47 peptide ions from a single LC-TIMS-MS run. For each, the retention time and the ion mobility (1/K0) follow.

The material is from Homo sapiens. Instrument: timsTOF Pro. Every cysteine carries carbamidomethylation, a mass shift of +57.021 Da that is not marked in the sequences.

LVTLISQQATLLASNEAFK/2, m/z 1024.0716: 84.8 min, 1/K0 1.212
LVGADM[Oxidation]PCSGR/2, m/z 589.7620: 23.5 min, 1/K0 0.866
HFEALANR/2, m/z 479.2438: 21.5 min, 1/K0 0.839
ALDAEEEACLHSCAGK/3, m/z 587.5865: 34.3 min, 1/K0 0.868
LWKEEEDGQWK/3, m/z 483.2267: 36.6 min, 1/K0 0.785
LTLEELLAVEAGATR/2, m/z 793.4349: 92.2 min, 1/K0 1.047
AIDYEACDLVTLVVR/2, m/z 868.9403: 88.2 min, 1/K0 1.093
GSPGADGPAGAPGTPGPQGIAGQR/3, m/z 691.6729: 39.0 min, 1/K0 0.954
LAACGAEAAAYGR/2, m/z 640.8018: 32.3 min, 1/K0 0.940
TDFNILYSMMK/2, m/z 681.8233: 85.2 min, 1/K0 0.970
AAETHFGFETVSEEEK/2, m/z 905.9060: 44.8 min, 1/K0 1.119
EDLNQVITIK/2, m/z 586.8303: 55.9 min, 1/K0 0.908
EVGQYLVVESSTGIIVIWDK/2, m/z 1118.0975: 93.8 min, 1/K0 1.272
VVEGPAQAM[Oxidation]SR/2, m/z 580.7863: 20.0 min, 1/K0 0.870
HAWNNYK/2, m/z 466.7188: 13.8 min, 1/K0 0.822
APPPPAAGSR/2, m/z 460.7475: 13.5 min, 1/K0 0.791
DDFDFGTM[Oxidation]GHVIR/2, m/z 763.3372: 51.5 min, 1/K0 1.064
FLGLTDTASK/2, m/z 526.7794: 49.2 min, 1/K0 0.868
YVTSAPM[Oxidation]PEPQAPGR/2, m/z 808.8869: 36.3 min, 1/K0 1.020
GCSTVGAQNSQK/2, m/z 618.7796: 0.0 min, 1/K0 0.900
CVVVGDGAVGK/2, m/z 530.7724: 30.2 min, 1/K0 0.865
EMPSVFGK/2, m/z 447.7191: 44.9 min, 1/K0 0.805
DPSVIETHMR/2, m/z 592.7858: 33.2 min, 1/K0 0.930
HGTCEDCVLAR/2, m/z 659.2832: 22.3 min, 1/K0 0.964
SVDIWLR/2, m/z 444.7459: 56.3 min, 1/K0 0.802
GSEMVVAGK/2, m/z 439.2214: 21.3 min, 1/K0 0.778
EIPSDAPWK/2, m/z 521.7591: 43.8 min, 1/K0 0.839
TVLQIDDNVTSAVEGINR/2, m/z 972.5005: 72.9 min, 1/K0 1.155
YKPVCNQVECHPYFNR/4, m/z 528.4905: 34.8 min, 1/K0 0.823
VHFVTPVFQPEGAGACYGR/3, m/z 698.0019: 60.0 min, 1/K0 0.882
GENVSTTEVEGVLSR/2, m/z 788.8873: 53.1 min, 1/K0 1.036
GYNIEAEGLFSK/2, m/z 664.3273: 61.0 min, 1/K0 0.952
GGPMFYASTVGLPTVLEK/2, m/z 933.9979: 85.2 min, 1/K0 1.167
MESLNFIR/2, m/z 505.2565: 54.6 min, 1/K0 0.852
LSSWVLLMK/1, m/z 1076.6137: 74.1 min, 1/K0 1.221
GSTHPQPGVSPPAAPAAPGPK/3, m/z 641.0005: 35.2 min, 1/K0 0.958
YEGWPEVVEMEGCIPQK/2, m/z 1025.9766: 76.7 min, 1/K0 1.174
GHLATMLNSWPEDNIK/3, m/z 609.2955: 60.8 min, 1/K0 0.837
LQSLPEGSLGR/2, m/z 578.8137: 41.9 min, 1/K0 0.888
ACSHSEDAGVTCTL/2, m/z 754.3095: 33.8 min, 1/K0 0.987
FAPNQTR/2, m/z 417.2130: 13.6 min, 1/K0 0.768
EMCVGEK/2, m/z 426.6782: 14.9 min, 1/K0 0.762
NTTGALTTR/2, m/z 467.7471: 16.7 min, 1/K0 0.822
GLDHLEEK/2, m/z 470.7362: 19.2 min, 1/K0 0.842
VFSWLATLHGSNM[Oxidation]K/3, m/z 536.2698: 61.2 min, 1/K0 0.869
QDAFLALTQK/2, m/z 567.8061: 54.5 min, 1/K0 0.899
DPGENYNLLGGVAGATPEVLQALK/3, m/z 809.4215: 99.9 min, 1/K0 1.073